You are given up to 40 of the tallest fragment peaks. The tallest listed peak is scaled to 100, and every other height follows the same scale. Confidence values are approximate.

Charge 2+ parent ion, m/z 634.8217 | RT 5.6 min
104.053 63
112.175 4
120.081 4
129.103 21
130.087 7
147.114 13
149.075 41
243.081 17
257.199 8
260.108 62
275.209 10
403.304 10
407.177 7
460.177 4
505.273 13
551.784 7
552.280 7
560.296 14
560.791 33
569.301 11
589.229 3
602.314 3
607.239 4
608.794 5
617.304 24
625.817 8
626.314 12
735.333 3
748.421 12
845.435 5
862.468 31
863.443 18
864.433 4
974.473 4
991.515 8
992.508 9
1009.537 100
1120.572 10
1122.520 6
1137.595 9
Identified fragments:
ion	m/z
imm M	104.05
imm F	120.08
y1-H2O	129.10
y1-NH3	130.09
y1	147.11
b2-NH3	243.08
y2-H2O	257.20
b2	260.11
y2	275.21
y3	403.30
b3	407.18
y8++	505.27
y9-H2O++	560.30
y9-NH3++	560.79
y9++	569.30
p-H2O++	625.82
p-NH3++	626.31
y6	748.42
y7-NH3	845.44
y7	862.47
y8-NH3	992.51
y8	1009.54
y9-NH3	1120.57
b9	1122.52
y9	1137.60
Top candidate: MQFNDTEKKK (prob. 99%)
Mods: none
Calculated monoisotopic mass: 1267.6231 Da
Mass error: +4.5 ppm
Cleavages seen: 7 of 9
Protein: Uncharacterized protein (DEACI_2496, A0A8S0XXK7)
Location: 1-10
Residues whose order the peaks leave open: D5-E7

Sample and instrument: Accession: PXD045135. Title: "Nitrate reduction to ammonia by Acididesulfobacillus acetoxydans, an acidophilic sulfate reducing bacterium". Species sampled: Acididesulfobacillus acetoxydans. Recorded for this sample: strain: DSM 29876; material: cells; medium: anoxic basal medium with glycerol and yeast extract; time: mid-exponential phase; treatment: sulfate as electron acceptor (20 mM sulfate). Proteolytic enzyme: trypsin. Instrument: Orbitrap Exploris 480, HCD.